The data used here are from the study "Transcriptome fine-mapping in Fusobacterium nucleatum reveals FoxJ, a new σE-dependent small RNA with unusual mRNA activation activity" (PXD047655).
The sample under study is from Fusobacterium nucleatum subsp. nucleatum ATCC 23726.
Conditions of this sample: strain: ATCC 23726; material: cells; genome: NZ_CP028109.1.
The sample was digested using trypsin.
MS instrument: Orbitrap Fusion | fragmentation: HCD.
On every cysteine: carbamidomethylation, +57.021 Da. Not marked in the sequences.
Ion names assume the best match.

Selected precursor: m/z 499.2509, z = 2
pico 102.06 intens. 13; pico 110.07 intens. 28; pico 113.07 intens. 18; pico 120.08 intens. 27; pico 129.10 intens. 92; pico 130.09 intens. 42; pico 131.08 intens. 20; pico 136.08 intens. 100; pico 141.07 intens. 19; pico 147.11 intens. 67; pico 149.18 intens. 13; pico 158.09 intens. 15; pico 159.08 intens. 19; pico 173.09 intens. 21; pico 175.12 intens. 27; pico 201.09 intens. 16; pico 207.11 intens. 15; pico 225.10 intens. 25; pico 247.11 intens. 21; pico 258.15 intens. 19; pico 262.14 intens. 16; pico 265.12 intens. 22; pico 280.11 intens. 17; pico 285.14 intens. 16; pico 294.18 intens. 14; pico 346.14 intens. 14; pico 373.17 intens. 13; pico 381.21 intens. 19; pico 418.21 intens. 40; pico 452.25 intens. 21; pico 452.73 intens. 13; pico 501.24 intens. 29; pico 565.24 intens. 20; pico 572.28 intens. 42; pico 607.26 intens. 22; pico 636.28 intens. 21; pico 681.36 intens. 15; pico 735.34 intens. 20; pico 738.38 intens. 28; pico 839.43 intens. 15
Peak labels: y1 +K 147.11, y2 +F 294.18, y3 +S 381.21, y4 +A 452.25, y6 +TQ 681.36, y7 +G 738.38, y8 +T 839.43, b2 +GT 159.08, y1-H2O 129.10, y1-NH3 130.09, b2-H2O 141.07, a2 131.08, imm F 120.08
What it could be:
- GTTGTQASFK, 99%
Chemical formula: C42H68N12O16 | Monoisotopic mass: 996.4876 Da | Cleavages seen: 7 of 9 | Source protein: Adenylosuccinate lyase (purB, D5RBX9) | Location: 193-202 | Protein's organism: Fusobacterium nucleatum | Neutral mass: 996.487 Da